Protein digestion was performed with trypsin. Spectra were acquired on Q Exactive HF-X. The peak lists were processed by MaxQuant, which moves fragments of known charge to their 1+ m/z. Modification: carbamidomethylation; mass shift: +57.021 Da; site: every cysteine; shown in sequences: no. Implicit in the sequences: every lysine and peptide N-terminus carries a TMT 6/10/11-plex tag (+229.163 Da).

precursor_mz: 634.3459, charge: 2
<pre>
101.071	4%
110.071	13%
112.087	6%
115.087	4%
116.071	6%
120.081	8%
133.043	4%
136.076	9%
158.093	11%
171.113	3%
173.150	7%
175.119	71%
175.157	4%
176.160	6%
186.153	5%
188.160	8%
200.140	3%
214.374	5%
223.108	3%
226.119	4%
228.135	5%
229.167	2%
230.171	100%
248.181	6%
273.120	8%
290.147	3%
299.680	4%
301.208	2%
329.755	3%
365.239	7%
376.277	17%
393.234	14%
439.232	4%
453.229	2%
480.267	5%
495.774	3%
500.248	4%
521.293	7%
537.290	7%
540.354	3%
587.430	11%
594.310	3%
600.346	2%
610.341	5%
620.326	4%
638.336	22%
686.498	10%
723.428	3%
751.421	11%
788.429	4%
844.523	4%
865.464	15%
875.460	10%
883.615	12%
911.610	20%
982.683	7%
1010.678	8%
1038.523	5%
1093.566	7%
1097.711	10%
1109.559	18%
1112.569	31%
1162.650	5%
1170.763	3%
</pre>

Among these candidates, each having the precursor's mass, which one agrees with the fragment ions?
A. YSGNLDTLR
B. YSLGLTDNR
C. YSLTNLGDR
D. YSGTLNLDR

Choose D, YSGTLNLDR. Ion matches (b and y): 7 for A, 6 for B, 7 for C and 11 for D.

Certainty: 99%
Assignments: 230.17 is tag ion, 175.12 is y1, 638.34 is b4, 865.46 is b6, 393.23 is b1, 751.42 is b5, 158.09 is y1-NH3, 875.46 is y8, 136.08 is imm(Y), 273.12 is y2-NH3, 365.24 is a1, 1093.57 is b8, 537.29 is b3, 112.09 is imm(R-NH3), 480.27 is b2, 610.34 is a4, 620.33 is b4-H2O, 500.25 is y4-NH3, 788.43 is y7, 290.15 is y2, 723.43 is a5